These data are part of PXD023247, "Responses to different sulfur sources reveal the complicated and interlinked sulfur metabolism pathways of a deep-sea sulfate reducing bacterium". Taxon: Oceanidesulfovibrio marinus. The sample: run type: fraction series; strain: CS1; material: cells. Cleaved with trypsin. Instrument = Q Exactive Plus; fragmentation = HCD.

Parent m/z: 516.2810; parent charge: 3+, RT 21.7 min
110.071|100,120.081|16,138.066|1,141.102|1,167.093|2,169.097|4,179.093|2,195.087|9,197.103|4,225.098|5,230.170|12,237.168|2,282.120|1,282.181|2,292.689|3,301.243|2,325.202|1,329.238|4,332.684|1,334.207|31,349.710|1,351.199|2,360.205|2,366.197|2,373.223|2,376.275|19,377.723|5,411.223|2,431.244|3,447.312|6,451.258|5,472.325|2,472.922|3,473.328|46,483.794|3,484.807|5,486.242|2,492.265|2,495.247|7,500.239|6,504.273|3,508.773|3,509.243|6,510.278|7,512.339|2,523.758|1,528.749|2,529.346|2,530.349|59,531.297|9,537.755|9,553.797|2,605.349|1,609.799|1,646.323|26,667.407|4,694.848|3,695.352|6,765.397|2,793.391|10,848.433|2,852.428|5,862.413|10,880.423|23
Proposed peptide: (tmt)-VSDDFSHGPK(tmt)
Confidence: almost certain, 99%
Mods: a TMT 6/10/11-plex tag on the N-terminus and a TMT 6/10/11-plex tag on K10 | Precursor error: +1.2 ppm | Explained intensity: 85% | Bonds covered: 8 of 9 | From protein: Lipoprotein (DQK91_13625, A0A6P1ZEJ6) | Residues: 55-64 | Order not fixed by the main ion series: S2-D3
Annotation: 110.07 is imm H, 120.08 is imm F, 167.09 is int(HG-CO), 195.09 is int(HG), 197.10 is int(SH-CO), 225.10 is int(SH), 230.17 is intact tag, 237.17 is y2++, 282.12 is int(SHG), 301.24 is a1, 329.24 is b1, 334.21 is y4++, 376.28 is y1, 377.72 is y5++, 451.26 is y6++, 473.33 is y2, 500.24 is b7-H2O++, 508.77 is y7++, 509.24 is b7++, 510.28 is parent-H2O+++, 512.34 is y3-H2O, 528.75 is b8-H2O++, 530.35 is y3, 531.30 is b3, 537.76 is b8++, 609.80 is y9++, 646.32 is b4, 667.41 is y4, 765.40 is a5, 793.39 is b5, 852.43 is a6, 862.41 is b6-H2O, 880.42 is b6